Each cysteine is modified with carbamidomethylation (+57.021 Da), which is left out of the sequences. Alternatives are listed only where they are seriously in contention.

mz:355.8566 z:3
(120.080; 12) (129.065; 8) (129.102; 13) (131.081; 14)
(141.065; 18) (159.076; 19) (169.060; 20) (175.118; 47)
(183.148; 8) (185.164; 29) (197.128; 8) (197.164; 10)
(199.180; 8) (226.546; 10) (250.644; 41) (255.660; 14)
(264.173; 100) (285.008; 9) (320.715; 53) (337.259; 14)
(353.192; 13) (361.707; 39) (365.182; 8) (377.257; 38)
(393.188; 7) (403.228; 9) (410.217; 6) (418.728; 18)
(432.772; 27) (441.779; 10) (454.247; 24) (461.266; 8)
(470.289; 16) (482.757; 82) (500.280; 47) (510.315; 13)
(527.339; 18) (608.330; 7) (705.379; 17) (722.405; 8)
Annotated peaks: {"y1": 175.118, "y5": 722.405, "y5(2+)": 361.707, "y6(2+)": 418.728, "y7(2+)": 454.247, "y8(2+)": 482.757, "b2": 159.076, "y4-NH3": 608.330, "y5-NH3": 705.379, "y5-NH3(2+)": 353.192, "y6-NH3(2+)": 410.217, "b2-H2O": 141.065, "a2": 131.081, "immonium F": 120.080}
Top hit: TGANPFFRR [confident, 99%]
Modified residues: none
Molecular formula: C48H72N16O12
Calculated mass: 1064.5516 Da
Matched intensity: 37%
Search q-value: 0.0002
Residues the ladder does not order: P5-R8

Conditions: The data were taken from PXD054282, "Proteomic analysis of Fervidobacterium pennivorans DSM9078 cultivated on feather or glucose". Species of origin: Fervidobacterium pennivorans DSM 9078. The sample: strain: DSM 9078; genome: CP003260. Digestion: trypsin. Tandem mass spectra were obtained on Orbitrap Exploris 480.